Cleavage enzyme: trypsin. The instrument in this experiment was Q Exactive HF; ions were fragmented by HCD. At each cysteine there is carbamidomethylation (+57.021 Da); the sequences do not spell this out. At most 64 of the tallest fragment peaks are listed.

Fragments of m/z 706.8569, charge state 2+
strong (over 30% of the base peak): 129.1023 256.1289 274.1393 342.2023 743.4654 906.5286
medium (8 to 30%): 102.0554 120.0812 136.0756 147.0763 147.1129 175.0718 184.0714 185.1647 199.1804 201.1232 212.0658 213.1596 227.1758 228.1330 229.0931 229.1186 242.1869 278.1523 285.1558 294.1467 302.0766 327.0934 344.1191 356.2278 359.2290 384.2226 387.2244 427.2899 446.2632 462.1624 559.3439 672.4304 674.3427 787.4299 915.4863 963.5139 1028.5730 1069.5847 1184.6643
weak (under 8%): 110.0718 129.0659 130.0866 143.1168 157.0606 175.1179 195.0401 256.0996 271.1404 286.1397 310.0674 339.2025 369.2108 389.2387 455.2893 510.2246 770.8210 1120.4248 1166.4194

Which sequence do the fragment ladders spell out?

Precursor m/z 706.8569 at 2+ works out to 1411.699 Da neutral mass.

y ladder from the C-terminus, baseline water + proton = 19.018:
y1 147.1129: +128.0951 = K
y3 389.2387: +242.1258 = a gap that fits E + L/I, or K + N (order open)
y4 446.2632: +57.0245 = G
y5 559.3439: +113.0807 = L/I
y6 672.4304: +113.0865 = L/I
y7 743.4654: +71.0350 = A
y8 906.5286: +163.0632 = Y
y9 1069.5847: +163.0561 = Y
The gap from the last y ion to the whole peptide (MH+) is 343.12, which corresponds to an unread stretch

b series (read from the N-terminus; start 1.007, a proton):
b2 229.0931: +228.0858 = a gap that fits M + P, or N + N (order open)
b3 344.1191: +115.0260 = D

So far the sequence reads [228.0858 Da]DYYALLG[242.1258 Da]K, with masses in place of the unread parts. I and L are not distinguished.

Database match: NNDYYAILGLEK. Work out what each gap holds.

228.0858: NN, 228.086 by calculation
242.1258: LE, 242.127 by calculation
Its calculated mass is 1411.698 Da, and the precursor gives 1411.699.

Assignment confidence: 99%
Interpreted peaks: 147.1129 = y1 | 389.2387 = y3 | 446.2632 = y4 | 559.3439 = y5 | 672.4304 = y6 | 743.4654 = y7 | 906.5286 = y8 | 1069.5847 = y9 | 229.0931 = b2 | 344.1191 = b3 | 129.1023 = y1-H2O | 130.0866 = y1-NH3 | 212.0658 = b2-NH3 | 327.0934 = b3-NH3 | 102.0554 = E immonium | 136.0756 = Y immonium